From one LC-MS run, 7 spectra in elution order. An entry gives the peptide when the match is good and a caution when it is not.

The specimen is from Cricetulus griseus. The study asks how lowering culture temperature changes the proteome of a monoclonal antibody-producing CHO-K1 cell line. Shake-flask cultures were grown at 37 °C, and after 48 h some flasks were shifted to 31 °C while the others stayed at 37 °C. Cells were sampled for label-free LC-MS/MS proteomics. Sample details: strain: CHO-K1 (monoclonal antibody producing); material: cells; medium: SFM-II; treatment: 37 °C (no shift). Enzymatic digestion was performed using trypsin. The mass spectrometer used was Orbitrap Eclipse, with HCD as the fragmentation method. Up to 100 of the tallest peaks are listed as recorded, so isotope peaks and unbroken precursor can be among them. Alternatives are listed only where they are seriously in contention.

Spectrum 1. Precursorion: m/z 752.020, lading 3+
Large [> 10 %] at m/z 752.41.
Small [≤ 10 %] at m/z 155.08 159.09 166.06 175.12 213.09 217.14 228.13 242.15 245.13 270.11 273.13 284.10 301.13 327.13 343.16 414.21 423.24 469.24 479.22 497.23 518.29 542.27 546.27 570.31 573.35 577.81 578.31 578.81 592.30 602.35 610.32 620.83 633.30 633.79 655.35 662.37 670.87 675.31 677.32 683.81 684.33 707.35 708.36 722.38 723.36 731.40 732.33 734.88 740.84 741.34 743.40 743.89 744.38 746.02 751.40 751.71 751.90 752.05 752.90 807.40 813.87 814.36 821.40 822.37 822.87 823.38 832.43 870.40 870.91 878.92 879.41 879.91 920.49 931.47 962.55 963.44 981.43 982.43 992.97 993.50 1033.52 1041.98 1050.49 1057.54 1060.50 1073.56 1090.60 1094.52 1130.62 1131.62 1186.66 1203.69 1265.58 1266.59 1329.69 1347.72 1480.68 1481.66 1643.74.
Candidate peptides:
1) GPDGGLLYNTGNIC[+57.0215]NHFFTR as its M+1 isotope, probability 99%
Elemental formula: C99H145N29O30S
Theoretical neutral mass: 2252.0433 Da
Bond coverage: 15 of 19
Measured neutral mass: 2253.038 Da (M+1 peak)
Stretches of unproven order: G1-P2, G5-L6, G11-N12, F18-T19
Peaks accounted for:
mz,ion
175.12,y1
423.24,y3
570.31,y4
707.35,y5
821.40,y6
981.43,y7
1094.52,y8
1265.58,y10
633.30,y10^2+
683.81,y11^2+
1480.68,y12
740.84,y12^2+
1643.74,y13
822.37,y13^2+
878.92,y14^2+
155.08,b2
270.11,b3
327.13,b4
497.23,b6
610.32,b7
963.44,y7-H2O
675.31,y11-NH3^2+
732.33,y12-NH3^2+
813.87,y13-NH3^2+
479.22,b6-H2O
592.30,b7-H2O
870.40,b9-NH3
469.24,a6
746.02,precursor-NH3^3+
228.13,GGL internal
343.16,DGGL internal
708.36,y5 M+1
741.34,y12^2+ M+1
814.36,y13-NH3^2+ M+1
822.87,y13^2+ M+1
879.41,y14^2+ M+1
879.91,y14^2+ M+2
982.43,y7 M+1
1266.59,y10 M+1

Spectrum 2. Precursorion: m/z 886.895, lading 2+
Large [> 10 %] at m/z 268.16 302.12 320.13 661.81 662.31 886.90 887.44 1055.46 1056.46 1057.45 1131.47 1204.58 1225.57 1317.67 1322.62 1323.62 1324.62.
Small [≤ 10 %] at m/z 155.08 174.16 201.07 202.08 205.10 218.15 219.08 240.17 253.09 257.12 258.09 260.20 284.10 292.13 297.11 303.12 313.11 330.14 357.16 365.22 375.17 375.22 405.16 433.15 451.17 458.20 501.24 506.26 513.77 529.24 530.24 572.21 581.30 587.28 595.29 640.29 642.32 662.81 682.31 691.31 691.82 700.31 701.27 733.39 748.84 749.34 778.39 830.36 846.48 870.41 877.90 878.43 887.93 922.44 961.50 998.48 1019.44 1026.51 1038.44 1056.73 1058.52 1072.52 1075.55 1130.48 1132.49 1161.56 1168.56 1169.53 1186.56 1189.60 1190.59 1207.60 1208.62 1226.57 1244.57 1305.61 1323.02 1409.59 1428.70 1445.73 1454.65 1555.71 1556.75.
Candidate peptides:
1) LYDHIDFN[+0.9840]MEEFAK, probability 50%
Measured neutral mass: 1771.775 Da
Peaks accounted for:
mz,ion
218.15,y2
365.22,y3
1131.47,y9
1244.57,y10
691.31,y11^2+
830.36,y13^2+
529.24,b4
642.32,b5
1019.44,b8
682.31,y11-H2O^2+
1132.49,b9-H2O
501.24,a4
877.90,precursor-H2O^2+
530.24,b4 M+1

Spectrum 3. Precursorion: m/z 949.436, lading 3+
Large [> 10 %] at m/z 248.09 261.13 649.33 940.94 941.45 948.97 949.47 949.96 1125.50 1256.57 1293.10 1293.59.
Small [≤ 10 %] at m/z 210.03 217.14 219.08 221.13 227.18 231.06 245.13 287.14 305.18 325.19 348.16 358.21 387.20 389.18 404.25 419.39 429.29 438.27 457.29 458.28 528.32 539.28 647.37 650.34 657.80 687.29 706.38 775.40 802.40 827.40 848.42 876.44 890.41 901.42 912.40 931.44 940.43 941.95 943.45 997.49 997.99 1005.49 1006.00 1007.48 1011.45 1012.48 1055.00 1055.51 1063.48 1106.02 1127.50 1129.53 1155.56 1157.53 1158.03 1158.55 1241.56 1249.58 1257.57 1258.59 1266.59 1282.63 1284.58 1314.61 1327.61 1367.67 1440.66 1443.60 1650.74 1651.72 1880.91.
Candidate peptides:
1) LM[+15.9949]SSNSTDLPLNIEC[+57.0215]FMNDKDVSAK as its M+1 isotope, probability 98%
Elemental formula: C118H193N31O44S3
Theoretical neutral mass: 2844.2980 Da
Bond coverage: 13 of 24
Measured neutral mass: 2845.286 Da (M+1 peak)
Stretches of unproven order: L1-M2, S4-T7, P10-I13, C15-F16, N18-D19, K20-D21, A24-K25
Peaks accounted for:
mz,ion
305.18,y3
404.25,y4
647.37,y6
876.44,y8
1007.48,y9
657.80,y11^2+
1443.60,y12
1880.91,y16
940.94,y16^2+
997.49,y17^2+
1055.00,y18^2+
1249.58,y22^2+
1293.10,y23^2+
261.13,b2
348.16,b3
1314.61,b23^2+
1284.58,y23-NH3^2+
901.42,b9-CH4SO
1157.53,b11-H2O
943.45,precursor-NH3^3+
325.19,PLN internal
438.27,LPLN internal
941.45,y16^2+ M+1
941.95,y16^2+ M+2
997.99,y17^2+ M+1
1158.55,b11-H2O M+1

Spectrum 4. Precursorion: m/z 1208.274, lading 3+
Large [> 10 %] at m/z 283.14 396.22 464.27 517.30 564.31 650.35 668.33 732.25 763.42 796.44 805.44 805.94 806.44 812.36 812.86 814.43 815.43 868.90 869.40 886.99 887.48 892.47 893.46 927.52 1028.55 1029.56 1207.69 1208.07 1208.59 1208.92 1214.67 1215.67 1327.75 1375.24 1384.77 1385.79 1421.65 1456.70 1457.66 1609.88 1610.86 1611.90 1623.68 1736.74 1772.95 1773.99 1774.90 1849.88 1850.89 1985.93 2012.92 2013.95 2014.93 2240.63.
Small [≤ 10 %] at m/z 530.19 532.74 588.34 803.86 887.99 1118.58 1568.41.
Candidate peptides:
1) VHQVWLEPEGMDSDLIYPQGLSVTLPAELQEK as its M+1 isotope, probability 99%
Elemental formula: C163H253N39O52S
Theoretical neutral mass: 3620.8073 Da
Bond coverage: 18 of 31
Measured neutral mass: 3621.800 Da (M+1 peak)
Stretches of unproven order: V1-V4, P8-E9, G10-D12, S13-D14, P18-Q19, P26-E28, L29-K32
Peaks accounted for:
mz,ion
517.30,y4
814.43,y7
927.52,y8
1028.55,y9
564.31,y10^2+
1214.67,y11
1327.75,y12
1384.77,y13
1609.88,y15
805.44,y15^2+
1772.95,y16
886.99,y16^2+
464.27,b4
650.35,b5
763.42,b6
892.47,b7
1118.58,b9
1421.65,b12
1623.68,b14
812.36,b14^2+
868.90,b15^2+
1849.88,b16
2012.92,b17
796.44,y7-H2O
803.86,b14-NH3^2+
283.14,PQG internal
396.22,PQGL internal
530.19,PEGMD internal
668.33,PAELQE internal
805.94,y15^2+ M+1
806.44,y15^2+ M+2
812.86,b14^2+ M+1
815.43,y7 M+1
869.40,b15^2+ M+1
1215.67,y11 M+1
1850.89,b16 M+1

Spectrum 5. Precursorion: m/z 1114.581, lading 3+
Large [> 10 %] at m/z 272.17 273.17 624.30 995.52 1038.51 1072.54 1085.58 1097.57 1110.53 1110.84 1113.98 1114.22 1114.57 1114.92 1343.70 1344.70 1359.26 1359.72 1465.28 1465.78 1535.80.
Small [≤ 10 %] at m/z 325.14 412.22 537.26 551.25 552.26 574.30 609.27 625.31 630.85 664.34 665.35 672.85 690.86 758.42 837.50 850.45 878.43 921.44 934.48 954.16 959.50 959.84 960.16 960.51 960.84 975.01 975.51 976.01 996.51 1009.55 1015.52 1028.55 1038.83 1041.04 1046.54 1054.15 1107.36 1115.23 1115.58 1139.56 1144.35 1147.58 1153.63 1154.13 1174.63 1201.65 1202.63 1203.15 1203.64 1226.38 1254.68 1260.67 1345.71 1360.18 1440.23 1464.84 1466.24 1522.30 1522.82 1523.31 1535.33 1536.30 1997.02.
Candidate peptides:
1) SPLGGPDPAELLLMGSYLGKPGPPQ[+0.9840]PALAQDPR as its M+1 isotope, probability 45%
2) SPLGGPDPAELLLMGSYLGKPGPPQPALAQ[+0.9840]DPR as its M+1 isotope, probability 40%
Measured neutral mass: 3340.721 Da (M+1 peak)
Peaks accounted for (best match):
mz,ion
272.17,y2
996.51,y9
1344.70,y13
672.85,y13^2+
975.51,y19^2+
1041.04,y20^2+
1097.57,y21^2+
1465.28,y28^2+
1522.30,y30^2+
412.22,b5
624.30,b7
921.44,b10
1147.58,b12
1260.67,b13
1535.80,b16
1997.02,b20
850.45,y8-NH3
664.34,y13-NH3^2+
1201.65,y23-H2O^2+
273.17,y2 M+1
625.31,b7 M+1
976.01,y19^2+ M+1
1345.71,y13 M+1
1465.78,y28^2+ M+1
1522.82,y30^2+ M+1
1523.31,y30^2+ M+2

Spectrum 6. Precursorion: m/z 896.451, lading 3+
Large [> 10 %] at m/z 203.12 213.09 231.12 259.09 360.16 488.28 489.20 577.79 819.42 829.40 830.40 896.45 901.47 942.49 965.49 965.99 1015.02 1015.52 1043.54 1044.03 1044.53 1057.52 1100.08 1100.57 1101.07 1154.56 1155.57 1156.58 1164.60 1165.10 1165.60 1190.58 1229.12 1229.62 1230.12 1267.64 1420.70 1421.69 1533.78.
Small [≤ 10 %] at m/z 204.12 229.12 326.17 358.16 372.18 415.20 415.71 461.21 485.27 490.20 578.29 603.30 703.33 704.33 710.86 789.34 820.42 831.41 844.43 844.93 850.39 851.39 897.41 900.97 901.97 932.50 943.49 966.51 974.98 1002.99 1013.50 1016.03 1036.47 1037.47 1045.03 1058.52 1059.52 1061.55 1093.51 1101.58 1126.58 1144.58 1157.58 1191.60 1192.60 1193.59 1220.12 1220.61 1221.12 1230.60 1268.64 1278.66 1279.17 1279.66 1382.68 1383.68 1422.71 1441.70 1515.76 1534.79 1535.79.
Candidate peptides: none found
Measured neutral mass: 2686.331 Da

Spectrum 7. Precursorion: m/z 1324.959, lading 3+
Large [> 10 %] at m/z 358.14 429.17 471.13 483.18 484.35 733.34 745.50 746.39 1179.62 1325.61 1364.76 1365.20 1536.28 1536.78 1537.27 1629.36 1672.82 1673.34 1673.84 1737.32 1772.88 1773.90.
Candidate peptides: unknown
Measured neutral mass: 3971.855 Da